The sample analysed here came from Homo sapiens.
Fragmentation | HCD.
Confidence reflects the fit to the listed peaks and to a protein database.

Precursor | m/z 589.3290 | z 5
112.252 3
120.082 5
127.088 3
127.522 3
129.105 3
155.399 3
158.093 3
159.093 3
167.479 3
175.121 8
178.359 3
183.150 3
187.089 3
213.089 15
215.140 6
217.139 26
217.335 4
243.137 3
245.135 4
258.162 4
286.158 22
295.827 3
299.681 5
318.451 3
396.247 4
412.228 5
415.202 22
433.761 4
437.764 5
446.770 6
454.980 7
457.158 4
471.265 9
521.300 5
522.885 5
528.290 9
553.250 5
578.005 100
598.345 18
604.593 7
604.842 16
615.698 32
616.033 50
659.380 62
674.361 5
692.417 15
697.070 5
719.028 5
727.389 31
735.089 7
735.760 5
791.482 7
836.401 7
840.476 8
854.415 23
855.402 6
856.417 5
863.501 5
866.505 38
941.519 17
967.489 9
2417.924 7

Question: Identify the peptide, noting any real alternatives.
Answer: VWEIPDGGLMLPLREPVVTLEGHTKR
Probability correct: 0.99

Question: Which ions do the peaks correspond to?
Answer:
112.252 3 ?
120.082 5 ?
127.088 3 ?
127.522 3 ?
129.105 3 ?
155.399 3 ?
158.093 3 y1-NH3
159.093 3 imm W
167.479 3 ?
175.121 8 y1
178.359 3 ?
183.150 3 ?
187.089 3 ?
213.089 15 PD internal
215.140 6 TL internal
217.139 26 LM-CO internal
217.335 4 ?
243.137 3 y6^3
245.135 4 LM internal
258.162 4 a2
286.158 22 b2
295.827 3 ?
299.681 5 y5^2
318.451 3 ?
396.247 4 ?
412.228 5 y7-NH3^2
415.202 22 b3
433.761 4 ?
437.764 5 ?
446.770 6 ?
454.980 7 ?
457.158 4 ?
471.265 9 y8^2
521.300 5 ?
522.885 5 ?
528.290 9 b4
553.250 5 ?
578.005 100 y15^3
598.345 18 y5
604.593 7 ?
604.842 16 ?
615.698 32 y16^3
616.033 50 y16^3 isotope
659.380 62 y17^3
674.361 5 ?
692.417 15 PLREPV internal
697.070 5 y18^3
719.028 5 ?
727.389 31 y6
735.089 7 y20^3
735.760 5 ?
791.482 7 ?
836.401 7 b8-H2O
840.476 8 y7
854.415 23 b8
855.402 6 ?
856.417 5 ?
863.501 5 ?
866.505 38 y15^2
941.519 17 y8
967.489 9 b9
2417.924 7 ?